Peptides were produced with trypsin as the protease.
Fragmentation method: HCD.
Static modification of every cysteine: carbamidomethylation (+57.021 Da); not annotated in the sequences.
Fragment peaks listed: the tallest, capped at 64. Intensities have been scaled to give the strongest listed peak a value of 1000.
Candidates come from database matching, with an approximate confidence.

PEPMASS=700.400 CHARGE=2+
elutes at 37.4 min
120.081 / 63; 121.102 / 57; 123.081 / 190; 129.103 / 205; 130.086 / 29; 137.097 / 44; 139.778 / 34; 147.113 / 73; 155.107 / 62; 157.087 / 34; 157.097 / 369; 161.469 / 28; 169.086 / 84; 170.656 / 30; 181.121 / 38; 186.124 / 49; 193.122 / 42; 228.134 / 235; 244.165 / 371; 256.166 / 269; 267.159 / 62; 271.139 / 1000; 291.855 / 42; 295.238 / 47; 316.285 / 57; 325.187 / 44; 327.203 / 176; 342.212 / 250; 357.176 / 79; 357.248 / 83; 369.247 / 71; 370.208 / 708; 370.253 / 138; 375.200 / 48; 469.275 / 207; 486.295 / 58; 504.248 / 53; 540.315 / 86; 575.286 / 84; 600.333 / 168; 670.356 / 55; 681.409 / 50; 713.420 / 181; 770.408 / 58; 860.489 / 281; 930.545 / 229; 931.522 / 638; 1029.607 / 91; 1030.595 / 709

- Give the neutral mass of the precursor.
  Applying (m/z − 1.00728) × 2 yields 1398.785 Da.

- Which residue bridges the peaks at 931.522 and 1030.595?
  The gap amounts to 99.073; the matching residue is valine (V) at residue mass 99.068.

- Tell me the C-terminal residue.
  K, that is, lysine.

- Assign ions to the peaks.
  - y1, 147.113
- y2, 244.165
- y3, 357.248
- y4, 486.295
- y5, 600.333
- y6, 713.420
- y7, 860.489
- y8, 931.522
- y9, 1030.595
- b1, 157.097
- b2, 271.139
- b3, 370.208
- b4, 469.275
- b5, 540.315
- y1-NH3, 130.086
- b6-NH3, 670.356
- a1, 129.103
- a3, 342.212
- internal LN, 228.134
- internal LNE, 357.176
- internal FLN, 375.200
- internal FLNE, 504.248
- immonium F, 120.081

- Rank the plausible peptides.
  [Carbamyl]-LNVVAFLNELPK
Chance of being right: 0.99

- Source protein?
  Nuclear RNA export factor 1 (NXF1, Q9UBU9), residues 460 to 471.

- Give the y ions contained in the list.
  y1, y2, y3, y4, y5, y6, y7, y8 and y9.

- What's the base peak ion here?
  m/z: 271.139 | Ion: b2 | Description: the first 2 residues (LN), charge 1+